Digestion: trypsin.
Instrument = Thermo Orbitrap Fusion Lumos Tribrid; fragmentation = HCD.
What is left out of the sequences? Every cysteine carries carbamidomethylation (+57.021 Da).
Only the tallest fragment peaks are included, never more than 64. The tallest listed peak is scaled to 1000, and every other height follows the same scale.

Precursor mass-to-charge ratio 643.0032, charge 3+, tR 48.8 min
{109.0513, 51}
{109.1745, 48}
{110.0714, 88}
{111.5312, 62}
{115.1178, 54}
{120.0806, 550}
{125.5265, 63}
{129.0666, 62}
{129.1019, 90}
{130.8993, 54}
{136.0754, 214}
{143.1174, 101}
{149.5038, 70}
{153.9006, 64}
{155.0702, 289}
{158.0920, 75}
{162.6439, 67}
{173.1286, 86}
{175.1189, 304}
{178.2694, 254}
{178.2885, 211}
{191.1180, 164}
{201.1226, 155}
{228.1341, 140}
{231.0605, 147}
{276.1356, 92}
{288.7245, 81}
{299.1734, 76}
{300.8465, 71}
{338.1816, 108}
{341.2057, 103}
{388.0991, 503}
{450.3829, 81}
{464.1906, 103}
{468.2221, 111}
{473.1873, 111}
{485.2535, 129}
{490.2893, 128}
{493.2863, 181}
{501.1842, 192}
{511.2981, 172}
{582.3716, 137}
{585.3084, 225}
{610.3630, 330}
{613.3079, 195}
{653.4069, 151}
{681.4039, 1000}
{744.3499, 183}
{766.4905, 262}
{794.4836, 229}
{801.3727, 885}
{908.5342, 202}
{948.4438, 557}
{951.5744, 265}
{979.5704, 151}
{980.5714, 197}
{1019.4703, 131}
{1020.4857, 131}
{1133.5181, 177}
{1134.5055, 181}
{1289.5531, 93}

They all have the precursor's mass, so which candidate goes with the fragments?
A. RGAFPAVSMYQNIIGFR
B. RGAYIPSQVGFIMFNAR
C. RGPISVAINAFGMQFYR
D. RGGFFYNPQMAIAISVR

(C)
Match counts for b and y ions: 1 for A, 1 for B, 17 for C and 1 for D.

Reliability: 0.99
Assignments: imm(F) (120.0806); imm(Y) (136.0754); y1-NH3 (158.0920); internal IS-CO (173.1286); y1 (175.1189); internal IS (201.1226); internal IN (228.1341); internal QF (276.1356); internal AIN (299.1734); y2 (338.1816); b7^2 (341.2057); y3-NH3 (468.2221); y3 (485.2535); b10^2 (490.2893); b5-H2O (493.2863); b5 (511.2981); a6 (582.3716); b6 (610.3630); y4 (613.3079); a7 (653.4069); b7 (681.4039); y5 (744.3499); a8 (766.4905); b8 (794.4836); y6 (801.3727); b9 (908.5342); y7 (948.4438); a10 (951.5744); b10 (979.5704); y8 (1019.4703); y9 (1133.5181)